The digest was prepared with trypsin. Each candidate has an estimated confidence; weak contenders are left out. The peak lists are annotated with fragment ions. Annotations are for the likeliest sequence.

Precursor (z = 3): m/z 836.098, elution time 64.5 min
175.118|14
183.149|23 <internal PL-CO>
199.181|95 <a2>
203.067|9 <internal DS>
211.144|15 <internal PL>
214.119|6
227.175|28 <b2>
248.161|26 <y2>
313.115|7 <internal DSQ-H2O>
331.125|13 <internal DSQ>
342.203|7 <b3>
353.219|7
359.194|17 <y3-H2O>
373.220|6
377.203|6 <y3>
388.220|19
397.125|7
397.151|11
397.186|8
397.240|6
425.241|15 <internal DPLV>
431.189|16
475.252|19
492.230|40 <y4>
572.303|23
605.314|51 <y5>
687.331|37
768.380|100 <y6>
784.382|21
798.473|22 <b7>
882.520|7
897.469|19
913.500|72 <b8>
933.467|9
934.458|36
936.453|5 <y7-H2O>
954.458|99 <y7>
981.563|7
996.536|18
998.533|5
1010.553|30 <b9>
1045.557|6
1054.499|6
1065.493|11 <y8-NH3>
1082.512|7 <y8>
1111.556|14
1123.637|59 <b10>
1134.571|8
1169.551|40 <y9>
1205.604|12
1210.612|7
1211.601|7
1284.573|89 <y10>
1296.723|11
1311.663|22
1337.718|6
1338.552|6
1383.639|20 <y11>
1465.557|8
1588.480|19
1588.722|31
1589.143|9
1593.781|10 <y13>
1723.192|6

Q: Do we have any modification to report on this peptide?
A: No, none.

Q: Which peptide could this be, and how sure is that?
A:
  LIDSQKIDPLVDSQWYLDETK (0.99)
Probably mixed in: AAAFTSMYQLISPSGK, charge 2, m/z 836.42; its peaks: 214.12 b3; 388.22 y4; 475.25 y5; 1210.61 y11; 1311.66 y12